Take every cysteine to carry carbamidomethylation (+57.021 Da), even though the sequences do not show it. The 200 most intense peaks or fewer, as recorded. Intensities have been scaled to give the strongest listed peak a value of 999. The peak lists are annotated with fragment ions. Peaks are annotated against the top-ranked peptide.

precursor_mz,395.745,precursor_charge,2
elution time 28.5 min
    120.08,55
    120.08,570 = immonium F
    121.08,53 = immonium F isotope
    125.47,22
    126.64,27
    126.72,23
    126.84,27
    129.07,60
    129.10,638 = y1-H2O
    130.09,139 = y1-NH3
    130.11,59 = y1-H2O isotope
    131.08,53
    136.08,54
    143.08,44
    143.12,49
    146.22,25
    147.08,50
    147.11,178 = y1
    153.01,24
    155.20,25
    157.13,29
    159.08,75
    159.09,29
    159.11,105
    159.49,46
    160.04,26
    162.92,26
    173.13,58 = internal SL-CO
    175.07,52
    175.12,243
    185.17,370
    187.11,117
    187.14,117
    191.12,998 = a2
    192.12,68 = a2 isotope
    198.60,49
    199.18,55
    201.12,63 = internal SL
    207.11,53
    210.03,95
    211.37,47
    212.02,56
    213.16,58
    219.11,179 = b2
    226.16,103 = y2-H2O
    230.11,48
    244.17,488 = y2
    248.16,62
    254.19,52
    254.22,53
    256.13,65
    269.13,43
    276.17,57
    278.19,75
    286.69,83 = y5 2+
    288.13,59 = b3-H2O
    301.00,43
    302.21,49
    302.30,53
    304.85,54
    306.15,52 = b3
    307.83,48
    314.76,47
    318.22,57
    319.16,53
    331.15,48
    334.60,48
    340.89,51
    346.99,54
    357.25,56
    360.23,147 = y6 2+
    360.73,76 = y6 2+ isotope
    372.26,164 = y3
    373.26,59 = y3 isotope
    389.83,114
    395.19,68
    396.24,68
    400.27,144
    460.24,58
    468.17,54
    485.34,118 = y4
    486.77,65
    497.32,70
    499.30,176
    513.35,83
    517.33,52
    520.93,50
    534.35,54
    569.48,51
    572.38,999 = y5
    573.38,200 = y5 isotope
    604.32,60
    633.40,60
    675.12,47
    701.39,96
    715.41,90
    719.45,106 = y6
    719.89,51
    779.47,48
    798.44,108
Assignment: AFSLKPK
Chance of being right: 99%
Other candidates: none found
Elemental formula: C38H63N9O9 | Bond coverage: 6 of 6 | Protein: [Fe] hydrogenase, HymA subunit (hymA, A0A916KM84) | Residues: 69-75

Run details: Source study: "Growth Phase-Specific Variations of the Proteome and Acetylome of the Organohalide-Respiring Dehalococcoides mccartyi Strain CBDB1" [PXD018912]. The origin of the sample is Dehalococcoides mccartyi CBDB1. Recorded for this sample: strain: CBDB1; material: cells; medium: carbonate-buffered synthetic medium with acetate, hydrogen and 1,2,3-trichlorobenzene. Enzyme used for proteolysis: trypsin.